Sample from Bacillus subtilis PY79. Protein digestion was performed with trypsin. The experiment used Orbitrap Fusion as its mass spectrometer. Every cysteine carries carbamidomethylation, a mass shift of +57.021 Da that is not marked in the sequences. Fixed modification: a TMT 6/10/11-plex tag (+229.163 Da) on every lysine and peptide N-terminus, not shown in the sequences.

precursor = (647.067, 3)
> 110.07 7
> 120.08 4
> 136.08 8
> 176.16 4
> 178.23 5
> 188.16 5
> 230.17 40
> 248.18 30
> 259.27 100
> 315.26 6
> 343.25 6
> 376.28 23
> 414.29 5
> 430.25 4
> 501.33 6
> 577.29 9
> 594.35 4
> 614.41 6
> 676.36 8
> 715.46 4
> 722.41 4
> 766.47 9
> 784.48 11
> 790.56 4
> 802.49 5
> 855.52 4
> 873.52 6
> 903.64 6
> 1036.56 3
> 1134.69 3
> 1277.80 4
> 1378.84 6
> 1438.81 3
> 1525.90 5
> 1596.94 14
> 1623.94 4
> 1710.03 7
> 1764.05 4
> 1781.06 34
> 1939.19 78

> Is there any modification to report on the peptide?
No.

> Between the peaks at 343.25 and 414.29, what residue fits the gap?
A difference of 71.04 is observed; it matches alanine (A), residue mass 71.04.

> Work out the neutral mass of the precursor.
Evaluating 3 × (m/z − 1.00728) gives 1938.179 Da.

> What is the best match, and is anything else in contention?
IAFTGSTEIGKK
Confidence: firm
Also possible: nothing close

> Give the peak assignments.
imm(F)	120.08
whole tag	230.17
a1+	315.26
b1+	343.25
y1+	376.28
b2+	414.29
y3+	790.56
y4+	903.64
b8+	1036.56
y9+	1378.84
y10+	1525.90
y11+	1596.94
precursor+	1939.19